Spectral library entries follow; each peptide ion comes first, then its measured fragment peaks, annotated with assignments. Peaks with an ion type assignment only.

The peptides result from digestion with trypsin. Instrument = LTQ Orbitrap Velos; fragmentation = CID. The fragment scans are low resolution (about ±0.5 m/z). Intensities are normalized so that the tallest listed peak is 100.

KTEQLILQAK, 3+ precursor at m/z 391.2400
m/z: 286.71 | ab: 23 | assignment: y5++
m/z: 300.64 | ab: 11 | assignment: b5++
m/z: 343.24 | ab: 22 | assignment: y6++
m/z: 346.26 | ab: 7 | assignment: y3
m/z: 357.25 | ab: 59 | assignment: b6++
m/z: 459.31 | ab: 100 | assignment: y4
m/z: 460.36 | ab: 4 | assignment: y4 13C
m/z: 487.33 | ab: 19 | assignment: b4
m/z: 488.42 | ab: 6 | assignment: b4 13C
m/z: 572.39 | ab: 26 | assignment: y5
m/z: 600.39 | ab: 43 | assignment: b5
m/z: 713.49 | ab: 6 | assignment: b6
Chance of being right: 98%

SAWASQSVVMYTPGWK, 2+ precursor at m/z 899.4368
m/z: 487.27 | ab: 80 | assignment: y4
m/z: 588.29 | ab: 100 | assignment: y5
m/z: 751.40 | ab: 50 | assignment: y6
m/z: 817.47 | ab: 20 | assignment: b8
m/z: 820.45 | ab: 36 | assignment: y14++
m/z: 882.48 | ab: 94 | assignment: y7
m/z: 916.51 | ab: 19 | assignment: b9
m/z: 981.49 | ab: 91 | assignment: y8
m/z: 982.49 | ab: 16 | assignment: y8 13C
m/z: 1029.58 | ab: 18 | assignment: b10-H2O
m/z: 1047.40 | ab: 32 | assignment: b10
m/z: 1167.60 | ab: 38 | assignment: y10
m/z: 1192.47 | ab: 29 | assignment: b11-H2O
m/z: 1210.55 | ab: 84 | assignment: b11
m/z: 1211.66 | ab: 18 | assignment: b11 13C
m/z: 1293.65 | ab: 37 | assignment: b12-H2O
m/z: 1295.77 | ab: 16 | assignment: y11
m/z: 1311.52 | ab: 85 | assignment: b12
m/z: 1312.55 | ab: 17 | assignment: b12 13C
m/z: 1382.75 | ab: 29 | assignment: y12
m/z: 1651.83 | ab: 19 | assignment: b15
Chance of being right: 99%